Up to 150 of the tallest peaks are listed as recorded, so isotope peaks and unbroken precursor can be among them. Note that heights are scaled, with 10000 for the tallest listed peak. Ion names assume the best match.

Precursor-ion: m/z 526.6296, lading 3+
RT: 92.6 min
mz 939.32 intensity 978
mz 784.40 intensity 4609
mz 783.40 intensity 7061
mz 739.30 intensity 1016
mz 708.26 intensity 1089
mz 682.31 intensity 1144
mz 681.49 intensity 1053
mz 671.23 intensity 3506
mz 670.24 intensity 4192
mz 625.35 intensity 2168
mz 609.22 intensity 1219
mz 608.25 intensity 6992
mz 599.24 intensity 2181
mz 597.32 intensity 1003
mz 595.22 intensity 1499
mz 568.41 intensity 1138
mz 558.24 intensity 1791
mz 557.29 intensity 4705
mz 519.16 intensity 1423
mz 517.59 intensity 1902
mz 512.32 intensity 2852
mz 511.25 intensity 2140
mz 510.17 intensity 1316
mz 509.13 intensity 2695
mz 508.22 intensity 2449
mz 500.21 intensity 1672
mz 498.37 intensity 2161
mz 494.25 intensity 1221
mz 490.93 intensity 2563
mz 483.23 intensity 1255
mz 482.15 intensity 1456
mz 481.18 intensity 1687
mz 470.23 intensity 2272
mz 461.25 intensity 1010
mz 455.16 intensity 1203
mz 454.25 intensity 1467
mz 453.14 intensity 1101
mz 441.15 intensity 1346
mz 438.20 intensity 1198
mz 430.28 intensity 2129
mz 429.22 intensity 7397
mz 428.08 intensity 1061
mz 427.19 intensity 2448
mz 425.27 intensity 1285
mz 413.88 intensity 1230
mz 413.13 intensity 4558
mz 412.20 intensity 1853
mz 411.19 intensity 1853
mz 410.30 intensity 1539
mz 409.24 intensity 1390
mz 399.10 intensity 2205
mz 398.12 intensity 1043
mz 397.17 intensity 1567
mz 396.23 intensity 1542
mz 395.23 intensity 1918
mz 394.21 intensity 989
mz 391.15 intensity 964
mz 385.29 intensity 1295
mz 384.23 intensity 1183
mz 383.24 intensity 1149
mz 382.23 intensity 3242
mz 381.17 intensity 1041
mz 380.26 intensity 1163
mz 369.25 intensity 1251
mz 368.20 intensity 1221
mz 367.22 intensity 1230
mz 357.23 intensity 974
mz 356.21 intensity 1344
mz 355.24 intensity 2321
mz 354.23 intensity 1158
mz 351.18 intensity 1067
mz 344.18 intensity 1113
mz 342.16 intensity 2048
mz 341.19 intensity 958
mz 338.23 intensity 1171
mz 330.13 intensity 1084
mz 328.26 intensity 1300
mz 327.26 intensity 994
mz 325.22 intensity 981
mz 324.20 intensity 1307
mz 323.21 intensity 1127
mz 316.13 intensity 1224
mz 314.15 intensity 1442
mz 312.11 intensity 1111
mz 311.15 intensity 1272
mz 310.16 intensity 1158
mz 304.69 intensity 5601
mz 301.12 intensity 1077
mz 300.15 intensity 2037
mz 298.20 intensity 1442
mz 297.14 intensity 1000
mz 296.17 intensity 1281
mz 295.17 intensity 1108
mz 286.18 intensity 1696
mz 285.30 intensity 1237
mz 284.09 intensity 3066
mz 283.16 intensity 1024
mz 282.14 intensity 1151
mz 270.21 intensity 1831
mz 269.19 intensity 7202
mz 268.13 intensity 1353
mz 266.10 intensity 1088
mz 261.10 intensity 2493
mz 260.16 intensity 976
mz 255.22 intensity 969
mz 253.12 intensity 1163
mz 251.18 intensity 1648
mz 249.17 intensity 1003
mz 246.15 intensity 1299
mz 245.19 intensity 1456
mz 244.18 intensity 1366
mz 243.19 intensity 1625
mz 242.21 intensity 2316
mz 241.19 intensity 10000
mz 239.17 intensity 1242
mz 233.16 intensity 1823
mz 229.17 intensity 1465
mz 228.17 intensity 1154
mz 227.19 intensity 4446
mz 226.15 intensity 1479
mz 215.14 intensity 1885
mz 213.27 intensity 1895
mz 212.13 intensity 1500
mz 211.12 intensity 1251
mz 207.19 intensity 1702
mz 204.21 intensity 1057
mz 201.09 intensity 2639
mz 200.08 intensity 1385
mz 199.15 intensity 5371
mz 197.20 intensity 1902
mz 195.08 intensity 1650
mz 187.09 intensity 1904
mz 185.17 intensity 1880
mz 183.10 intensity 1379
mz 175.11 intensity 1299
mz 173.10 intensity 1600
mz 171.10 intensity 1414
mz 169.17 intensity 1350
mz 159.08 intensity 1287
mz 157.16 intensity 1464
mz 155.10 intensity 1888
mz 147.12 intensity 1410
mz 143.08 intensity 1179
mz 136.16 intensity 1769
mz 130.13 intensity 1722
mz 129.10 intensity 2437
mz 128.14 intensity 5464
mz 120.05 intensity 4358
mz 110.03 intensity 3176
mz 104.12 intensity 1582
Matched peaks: y3 +GHA at 284.09 | y4 +A at 355.24 | y5 +V at 454.25 | y6 +G at 511.25 | y7 +P at 608.25 | y7^2+ at 304.69 | y8 +M at 739.30 | b5 at 512.32 | b6 +I at 625.35 | a2 at 199.15 | b2 or y2 at 227.19 | M immonium at 104.12 | H immonium at 110.03 | y7 isotope at 609.22
Candidates:
  LIGIDILTMPGVAGHA [90%]
Calculated monoisotopic mass: 1576.8647 Da | Matched intensity: 15% | Backbone bonds with an ion: 8 of 15 | Order taken from the database: L1-D5, L7-T8, G14-A16

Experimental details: The specimen is from Salmonella phage SPN3US. The sample: material: cells; medium: M9CA medium with glucose. Digestion: trypsin. Instrument | Orbitrap Fusion Lumos. Expect fragment mass errors of up to 0.5 m/z.